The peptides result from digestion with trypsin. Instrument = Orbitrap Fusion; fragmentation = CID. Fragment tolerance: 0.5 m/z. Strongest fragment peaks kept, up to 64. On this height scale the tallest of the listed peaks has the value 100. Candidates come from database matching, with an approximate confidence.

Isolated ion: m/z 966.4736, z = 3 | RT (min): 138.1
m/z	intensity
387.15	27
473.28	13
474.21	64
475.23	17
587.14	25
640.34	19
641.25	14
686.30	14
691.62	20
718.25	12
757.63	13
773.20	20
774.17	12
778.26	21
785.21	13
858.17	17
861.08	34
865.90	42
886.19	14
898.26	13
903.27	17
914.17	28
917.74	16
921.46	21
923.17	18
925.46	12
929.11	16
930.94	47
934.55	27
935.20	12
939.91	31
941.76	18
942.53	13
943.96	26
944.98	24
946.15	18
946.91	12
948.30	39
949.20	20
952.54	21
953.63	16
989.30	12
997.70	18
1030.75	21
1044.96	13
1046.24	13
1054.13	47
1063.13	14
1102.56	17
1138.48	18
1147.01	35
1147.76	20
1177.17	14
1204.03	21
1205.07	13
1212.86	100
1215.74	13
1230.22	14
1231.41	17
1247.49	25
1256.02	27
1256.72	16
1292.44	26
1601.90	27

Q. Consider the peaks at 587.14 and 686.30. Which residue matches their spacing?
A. The gap amounts to 99.16; the matching residue is valine (V) at residue mass 99.07.

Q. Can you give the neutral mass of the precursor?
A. With 1.00728 as the proton mass, (m/z − 1.00728) × 3 = 2896.399 Da.

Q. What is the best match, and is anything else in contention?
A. (tmt)-MTTQSPLNQSSMNAM(ox)GSLSVLSPDR
Reliability: 0.90
Competing matches: (tmt)-MTTQSPLNQSSM(ox)NAMGSLSVLSPDR, 0.05

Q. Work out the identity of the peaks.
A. y3+ at 387.15 | y4+ at 474.21 | y4+ isotope at 475.23 | y5+ at 587.14 | y6+ at 686.30 | y7+ at 773.20 | y7+ isotope at 774.17 | b5+ at 778.26 | b14++ at 861.08 | y8+ at 886.19 | y17++ at 898.26 | b15-H2O++ at 925.46 | b15++ at 934.55 | b18-H2O++ at 1054.13 | b18++ at 1063.13 | b8+ at 1102.56 | b20-H2O++ at 1147.01 | b21++ at 1212.86 | b22++ at 1256.02

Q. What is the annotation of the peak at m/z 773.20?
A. For m/z 773.20, the assignment is y7+: the last 7 residues (SVLSPDR), charge 1+.

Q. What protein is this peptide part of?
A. Stalled ribosome sensor GCN1 (GCN1, Q92616), residues 713 to 737.

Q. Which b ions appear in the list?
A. b5, b8, b14, b15, b18, b21 and b22.